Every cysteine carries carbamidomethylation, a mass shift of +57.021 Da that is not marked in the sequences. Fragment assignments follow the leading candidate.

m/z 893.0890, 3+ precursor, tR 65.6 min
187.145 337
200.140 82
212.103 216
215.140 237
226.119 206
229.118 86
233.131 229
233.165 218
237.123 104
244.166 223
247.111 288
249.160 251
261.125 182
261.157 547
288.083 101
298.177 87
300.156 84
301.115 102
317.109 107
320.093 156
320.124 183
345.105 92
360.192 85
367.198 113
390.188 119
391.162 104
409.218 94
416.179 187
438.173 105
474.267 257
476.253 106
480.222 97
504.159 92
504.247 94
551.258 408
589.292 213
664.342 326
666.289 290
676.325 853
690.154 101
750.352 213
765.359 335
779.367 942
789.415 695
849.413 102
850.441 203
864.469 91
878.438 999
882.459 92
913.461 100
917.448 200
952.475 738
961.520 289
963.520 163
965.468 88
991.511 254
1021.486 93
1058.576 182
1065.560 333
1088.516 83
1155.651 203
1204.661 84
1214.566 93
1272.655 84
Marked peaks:
261.157	y_2
474.267	y_4
589.292	y_5
676.325	y_6
789.415	y_7
952.475	y_8
1065.560	y_9
300.156	b_3
504.247	b_5
750.352	b_7
849.413	b_8
476.253	a_5
288.083	internal DDG
317.109	internal SDN
320.093	internal GDM[Oxidation]
320.124	internal DGF
416.179	internal SDNV
Candidate sequences:
1. ALDGFVM[Oxidation]VLTDDGDM[Oxidation]IYISDNVNK - 90%
Modifications: oxidation on M7 and oxidation on M15; Monoisotopic mass: 2676.2299 Da; Matched intensity: 34%; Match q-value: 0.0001

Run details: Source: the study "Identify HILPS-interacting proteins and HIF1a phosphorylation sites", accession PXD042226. The sample was taken from Homo sapiens. Conditions of this sample: material: in vitro kinase reaction (recombinant GST-HIF1a); treatment: kinase: PLK1 K82R (kinase-dead control). Digest: trypsin. Acquisition: HCD on Q Exactive.